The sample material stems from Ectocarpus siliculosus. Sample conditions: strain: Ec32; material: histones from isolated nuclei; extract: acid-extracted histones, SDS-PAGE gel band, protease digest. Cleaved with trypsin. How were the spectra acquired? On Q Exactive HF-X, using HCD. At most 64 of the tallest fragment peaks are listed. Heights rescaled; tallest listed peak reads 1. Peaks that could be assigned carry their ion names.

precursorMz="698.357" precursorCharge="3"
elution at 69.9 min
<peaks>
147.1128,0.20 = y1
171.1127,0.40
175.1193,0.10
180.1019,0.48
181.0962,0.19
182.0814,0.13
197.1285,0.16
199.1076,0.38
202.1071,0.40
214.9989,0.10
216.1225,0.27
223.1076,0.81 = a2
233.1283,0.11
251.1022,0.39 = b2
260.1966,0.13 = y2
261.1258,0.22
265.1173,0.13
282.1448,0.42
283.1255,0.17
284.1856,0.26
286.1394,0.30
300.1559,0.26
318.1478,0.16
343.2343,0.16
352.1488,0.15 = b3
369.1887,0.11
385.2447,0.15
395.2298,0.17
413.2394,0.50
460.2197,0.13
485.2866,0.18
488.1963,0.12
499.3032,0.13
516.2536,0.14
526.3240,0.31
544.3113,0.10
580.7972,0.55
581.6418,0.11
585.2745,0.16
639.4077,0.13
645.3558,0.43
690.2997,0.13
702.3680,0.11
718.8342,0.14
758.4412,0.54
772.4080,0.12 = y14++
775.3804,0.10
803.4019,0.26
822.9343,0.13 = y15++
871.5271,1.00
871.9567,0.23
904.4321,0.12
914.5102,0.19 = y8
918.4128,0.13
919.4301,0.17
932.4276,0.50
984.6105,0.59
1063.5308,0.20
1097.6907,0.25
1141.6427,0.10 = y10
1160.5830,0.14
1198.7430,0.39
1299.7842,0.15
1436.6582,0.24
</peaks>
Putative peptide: SYTPTSSDINLGHVDFVIK
Estimated confidence: 90%
Monoisotopic mass: 2092.0477 Da
Backbone bonds with an ion: 8 of 18
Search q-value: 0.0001
Protein: NADH-cytochrome b5 reductase (Esi_0179_0058, D7FNE6)
Taxon: Ectocarpus siliculosus
Neutral mass: 2092.049 Da